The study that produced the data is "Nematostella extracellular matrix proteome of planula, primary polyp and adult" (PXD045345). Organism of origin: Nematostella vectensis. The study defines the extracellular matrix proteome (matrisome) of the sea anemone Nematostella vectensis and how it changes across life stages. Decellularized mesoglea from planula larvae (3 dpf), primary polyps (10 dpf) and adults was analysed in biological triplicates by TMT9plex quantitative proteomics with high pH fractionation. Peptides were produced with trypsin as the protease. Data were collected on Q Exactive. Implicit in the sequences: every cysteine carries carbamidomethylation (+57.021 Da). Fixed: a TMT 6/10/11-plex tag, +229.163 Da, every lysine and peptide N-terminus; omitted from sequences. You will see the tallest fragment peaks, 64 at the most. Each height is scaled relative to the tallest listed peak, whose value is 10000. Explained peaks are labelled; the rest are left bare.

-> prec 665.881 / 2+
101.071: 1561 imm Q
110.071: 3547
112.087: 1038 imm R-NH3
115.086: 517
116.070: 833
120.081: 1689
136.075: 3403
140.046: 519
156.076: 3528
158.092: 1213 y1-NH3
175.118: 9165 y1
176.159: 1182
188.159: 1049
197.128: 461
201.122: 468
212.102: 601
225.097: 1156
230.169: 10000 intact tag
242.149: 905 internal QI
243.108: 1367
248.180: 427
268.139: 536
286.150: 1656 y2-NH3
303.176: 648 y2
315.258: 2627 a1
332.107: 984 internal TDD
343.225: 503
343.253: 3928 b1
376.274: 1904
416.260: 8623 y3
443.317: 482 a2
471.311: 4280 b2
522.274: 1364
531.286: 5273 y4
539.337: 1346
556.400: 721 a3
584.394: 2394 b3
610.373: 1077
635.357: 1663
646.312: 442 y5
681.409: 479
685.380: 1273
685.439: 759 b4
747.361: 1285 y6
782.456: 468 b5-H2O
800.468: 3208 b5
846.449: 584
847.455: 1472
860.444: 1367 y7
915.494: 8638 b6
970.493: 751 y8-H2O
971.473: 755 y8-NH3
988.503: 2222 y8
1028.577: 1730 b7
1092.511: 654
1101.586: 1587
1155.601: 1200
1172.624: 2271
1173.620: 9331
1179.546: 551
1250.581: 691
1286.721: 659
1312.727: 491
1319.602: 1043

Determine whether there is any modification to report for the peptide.
No reportable modification.

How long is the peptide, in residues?
The peptide is 9 residues long.

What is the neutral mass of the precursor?
It is 1329.747 Da, since (m/z − 1.00728) × 2 gives that value.

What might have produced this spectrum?
LQITDDLQR (prob. 99%)

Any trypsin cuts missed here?
No, none.

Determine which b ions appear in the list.
b1, b2, b3, b4, b5, b6 and b7.

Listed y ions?
y1, y2, y3, y4, y5, y6, y7 and y8.